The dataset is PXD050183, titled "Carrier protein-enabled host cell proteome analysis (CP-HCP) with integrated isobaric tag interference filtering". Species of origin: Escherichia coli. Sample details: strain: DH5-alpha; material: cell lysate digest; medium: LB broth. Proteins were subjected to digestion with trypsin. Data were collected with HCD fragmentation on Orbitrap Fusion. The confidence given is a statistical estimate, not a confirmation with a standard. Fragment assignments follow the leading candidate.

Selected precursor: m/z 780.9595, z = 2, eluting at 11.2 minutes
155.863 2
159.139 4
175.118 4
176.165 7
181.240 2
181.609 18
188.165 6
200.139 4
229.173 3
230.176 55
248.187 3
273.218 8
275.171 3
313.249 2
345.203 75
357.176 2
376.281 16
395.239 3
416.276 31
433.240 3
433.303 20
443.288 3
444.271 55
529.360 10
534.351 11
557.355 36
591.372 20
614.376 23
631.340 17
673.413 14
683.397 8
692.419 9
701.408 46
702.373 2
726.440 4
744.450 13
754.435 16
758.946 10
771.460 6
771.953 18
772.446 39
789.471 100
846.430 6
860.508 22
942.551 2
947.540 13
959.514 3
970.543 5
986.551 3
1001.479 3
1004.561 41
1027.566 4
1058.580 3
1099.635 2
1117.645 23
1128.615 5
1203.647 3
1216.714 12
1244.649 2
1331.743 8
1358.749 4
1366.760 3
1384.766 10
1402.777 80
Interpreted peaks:
| m/z | ion |
|---|---|
| 376.281 | y1 |
| 433.303 | y2 |
| 534.351 | y3 |
| 591.372 | y4 |
| 692.419 | y5 |
| 789.471 | y6 |
| 395.239 | y6²⁺ |
| 860.508 | y7 |
| 947.540 | y8 |
| 1004.561 | y9 |
| 1117.645 | y10 |
| 1216.714 | y11 |
| 345.203 | b1 |
| 444.271 | b2 |
| 557.355 | b3 |
| 614.376 | b4 |
| 701.408 | b5 |
| 772.446 | b6 |
| 970.543 | b8 |
| 1027.566 | b9 |
| 1128.615 | b10 |
| 771.460 | y6-H2O |
| 986.551 | y9-H2O |
| 1099.635 | y10-H2O |
| 683.397 | b5-H2O |
| 754.435 | b6-H2O |
| 416.276 | a2 |
| 529.360 | a3 |
| 673.413 | a5 |
| 744.450 | a6 |
| 942.551 | a8 |
| 771.953 | precursor-H2O²⁺ |
Peptide candidates:
1. [TMT6plex]-DVLGSAPTGTGK[TMT6plex] | 99%
Modified residues: a TMT 6/10/11-plex tag on the N-terminus and a TMT 6/10/11-plex tag on K12
Error: +7.7 ppm
Bond coverage: 11 of 11
Protein match: ATP-dependent RNA helicase SrmB (srmB, P21507)
Precursor neutral mass: 1559.904 Da
Stretches of unproven order: none